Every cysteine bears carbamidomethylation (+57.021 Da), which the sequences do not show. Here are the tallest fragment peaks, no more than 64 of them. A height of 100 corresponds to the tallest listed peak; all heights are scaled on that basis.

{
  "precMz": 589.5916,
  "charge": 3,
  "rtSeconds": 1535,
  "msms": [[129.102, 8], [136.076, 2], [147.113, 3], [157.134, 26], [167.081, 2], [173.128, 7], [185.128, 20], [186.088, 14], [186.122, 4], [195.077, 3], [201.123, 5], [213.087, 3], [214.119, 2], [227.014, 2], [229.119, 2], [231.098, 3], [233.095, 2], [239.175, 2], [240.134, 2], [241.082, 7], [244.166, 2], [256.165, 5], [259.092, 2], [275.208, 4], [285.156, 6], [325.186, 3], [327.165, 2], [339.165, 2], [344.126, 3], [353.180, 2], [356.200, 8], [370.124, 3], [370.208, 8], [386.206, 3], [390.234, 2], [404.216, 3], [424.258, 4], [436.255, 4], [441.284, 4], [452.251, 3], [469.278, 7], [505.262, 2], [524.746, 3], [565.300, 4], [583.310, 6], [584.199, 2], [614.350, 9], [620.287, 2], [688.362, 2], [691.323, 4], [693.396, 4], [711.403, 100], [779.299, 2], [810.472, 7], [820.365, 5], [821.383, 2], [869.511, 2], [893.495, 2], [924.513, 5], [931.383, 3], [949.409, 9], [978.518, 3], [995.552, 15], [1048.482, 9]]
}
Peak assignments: 129.102 y1-H2O, 147.113 y1, 231.098 a2, 241.082 b2-H2O, 259.092 b2, 275.208 y2, 370.124 b3-H2O, 390.234 y3, 505.262 y4, 524.746 y9^2, 620.287 y5, 691.323 y6, 820.365 y7, 949.409 y8, 1048.482 y9
Ranking:
  EEEMTVVEEADDDKK (prob. 99%)
Mass error: -1.9 ppm; Cleavages seen: 10 of 14; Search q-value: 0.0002; Source protein: Beta-catenin-like protein 1 (CTNNBL1, Q8WYA6); Organism: Homo sapiens
Looks chimeric with: AIANVPPIQEK [z=2] - 185.128 b2, 256.165 b3, 370.208 b4, 404.216 y3, 469.278 b5, 614.350 y5, 711.403 y6, 810.472 y7, 924.513 y8, 995.552 y9

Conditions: The sample was sourced from Homo sapiens. Digestion enzyme: trypsin. MS/MS on Orbitrap Exploris 480, fragmentation by HCD.